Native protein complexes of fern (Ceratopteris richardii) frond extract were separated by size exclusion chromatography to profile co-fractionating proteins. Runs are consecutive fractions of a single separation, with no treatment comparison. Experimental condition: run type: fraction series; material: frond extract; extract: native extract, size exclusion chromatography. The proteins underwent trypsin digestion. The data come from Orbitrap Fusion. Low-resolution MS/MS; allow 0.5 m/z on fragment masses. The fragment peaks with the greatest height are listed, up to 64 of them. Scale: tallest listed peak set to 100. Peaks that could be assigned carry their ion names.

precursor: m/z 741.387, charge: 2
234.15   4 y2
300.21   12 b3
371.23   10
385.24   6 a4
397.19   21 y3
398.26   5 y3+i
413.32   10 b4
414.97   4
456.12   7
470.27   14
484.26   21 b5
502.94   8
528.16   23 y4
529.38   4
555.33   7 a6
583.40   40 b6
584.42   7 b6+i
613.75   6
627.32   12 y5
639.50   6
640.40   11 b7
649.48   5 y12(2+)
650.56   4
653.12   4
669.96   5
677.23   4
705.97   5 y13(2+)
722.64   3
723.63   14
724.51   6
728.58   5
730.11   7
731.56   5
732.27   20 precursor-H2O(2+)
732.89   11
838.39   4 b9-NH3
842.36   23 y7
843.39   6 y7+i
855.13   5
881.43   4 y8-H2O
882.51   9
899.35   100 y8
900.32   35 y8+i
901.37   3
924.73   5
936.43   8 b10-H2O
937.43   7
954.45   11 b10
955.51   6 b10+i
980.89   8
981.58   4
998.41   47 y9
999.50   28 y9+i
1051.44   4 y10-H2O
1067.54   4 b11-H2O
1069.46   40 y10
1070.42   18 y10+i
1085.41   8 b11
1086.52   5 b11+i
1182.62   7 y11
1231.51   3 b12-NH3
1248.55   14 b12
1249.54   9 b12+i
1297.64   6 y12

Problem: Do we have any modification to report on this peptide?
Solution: No, none to report.

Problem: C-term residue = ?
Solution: K (lysine).

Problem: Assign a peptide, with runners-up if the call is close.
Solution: ALDIAVGNTVMYSK
Confidence: high, 99%
Other possibilities: none